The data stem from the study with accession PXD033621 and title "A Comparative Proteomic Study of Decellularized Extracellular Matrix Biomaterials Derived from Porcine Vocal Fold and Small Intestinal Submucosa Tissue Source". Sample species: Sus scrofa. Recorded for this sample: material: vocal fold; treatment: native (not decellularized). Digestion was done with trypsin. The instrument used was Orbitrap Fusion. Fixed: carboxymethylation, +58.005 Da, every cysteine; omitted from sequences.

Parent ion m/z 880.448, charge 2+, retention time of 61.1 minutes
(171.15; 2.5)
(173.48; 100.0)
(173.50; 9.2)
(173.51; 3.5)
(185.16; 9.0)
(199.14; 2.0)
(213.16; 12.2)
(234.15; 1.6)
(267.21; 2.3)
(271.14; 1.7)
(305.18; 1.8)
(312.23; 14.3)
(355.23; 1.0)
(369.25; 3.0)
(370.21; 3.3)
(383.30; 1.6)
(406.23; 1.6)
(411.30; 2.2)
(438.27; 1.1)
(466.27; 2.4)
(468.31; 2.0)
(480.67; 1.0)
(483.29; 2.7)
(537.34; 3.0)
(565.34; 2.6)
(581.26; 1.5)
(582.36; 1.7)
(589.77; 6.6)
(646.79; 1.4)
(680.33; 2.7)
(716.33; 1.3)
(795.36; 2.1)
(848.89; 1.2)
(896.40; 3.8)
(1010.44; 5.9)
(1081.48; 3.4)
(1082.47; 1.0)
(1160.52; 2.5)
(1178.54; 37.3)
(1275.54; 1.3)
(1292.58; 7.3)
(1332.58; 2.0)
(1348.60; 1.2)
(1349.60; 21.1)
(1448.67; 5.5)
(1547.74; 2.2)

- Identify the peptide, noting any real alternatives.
  VIVVGNPANTN(+0.98)CLTASK
Est. probability: 99%

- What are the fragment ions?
  171.15 int VV-CO, 185.16 a2, 199.14 int VV, 213.16 b2, 234.15 y2, 271.14 int VGN, 305.18 y3, 312.23 b3, 369.25 int IVVG, 370.21 int VVGN, 383.30 a4, 406.23 y4, 411.30 b4, 468.31 b5, 565.34 b6-NH3, 581.26 y11-NH3++, 582.36 b6, 589.77 y11++, 646.79 y12++, 680.33 y6, 716.33 y14-NH3++, 795.36 y7, 896.40 y8, 1010.44 y9, 1081.48 y10, 1160.52 y11-H2O, 1178.54 y11, 1292.58 y12, 1332.58 y13-NH3, 1349.60 y13, 1448.67 y14, 1547.74 y15

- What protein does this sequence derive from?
  Malate dehydrogenase, cytoplasmic (MDH1, P11708), residues 126 to 142 (not unique: other genes encoding it, 6).

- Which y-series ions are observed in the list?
  y2, y3, y4, y6, y7, y8, y9, y10, y11, y12, y13, y14 and y15.

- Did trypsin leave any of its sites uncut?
  No, none.